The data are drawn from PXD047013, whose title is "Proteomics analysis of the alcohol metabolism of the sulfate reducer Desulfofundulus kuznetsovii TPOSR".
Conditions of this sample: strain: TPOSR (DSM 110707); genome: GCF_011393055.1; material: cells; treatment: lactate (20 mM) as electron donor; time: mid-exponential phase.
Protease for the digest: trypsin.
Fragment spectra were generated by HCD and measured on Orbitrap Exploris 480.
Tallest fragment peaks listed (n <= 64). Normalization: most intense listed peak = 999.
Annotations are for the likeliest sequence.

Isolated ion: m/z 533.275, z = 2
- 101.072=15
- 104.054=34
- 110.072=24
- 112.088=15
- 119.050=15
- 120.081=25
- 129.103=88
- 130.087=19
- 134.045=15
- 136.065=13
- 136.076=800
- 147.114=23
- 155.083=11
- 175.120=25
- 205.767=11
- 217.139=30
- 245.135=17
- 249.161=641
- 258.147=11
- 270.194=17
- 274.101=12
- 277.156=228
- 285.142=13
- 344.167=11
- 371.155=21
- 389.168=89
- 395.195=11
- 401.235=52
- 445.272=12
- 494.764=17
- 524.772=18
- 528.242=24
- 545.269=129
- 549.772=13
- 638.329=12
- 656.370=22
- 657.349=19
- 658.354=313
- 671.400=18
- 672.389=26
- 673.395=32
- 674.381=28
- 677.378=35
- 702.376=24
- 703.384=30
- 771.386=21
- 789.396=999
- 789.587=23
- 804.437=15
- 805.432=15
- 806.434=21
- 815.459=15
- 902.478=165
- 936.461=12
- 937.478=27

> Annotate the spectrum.
104.054: immonium M
112.088: immonium R-NH3
134.045: y1
136.076: immonium Y
155.083: int PG
249.161: a2
270.194: int IR
274.101: y3-H2O
277.156: b2
371.155: y4-H2O
389.168: y4
401.235: int MIR
528.242: y5-NH3
545.269: y5
658.354: y6
677.378: b5
771.386: y7-H2O
789.396: y7
902.478: y8

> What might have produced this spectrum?
#1 YLMIRPGTD [near certain]

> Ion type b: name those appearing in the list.
b2 and b5.

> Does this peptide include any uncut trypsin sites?
None.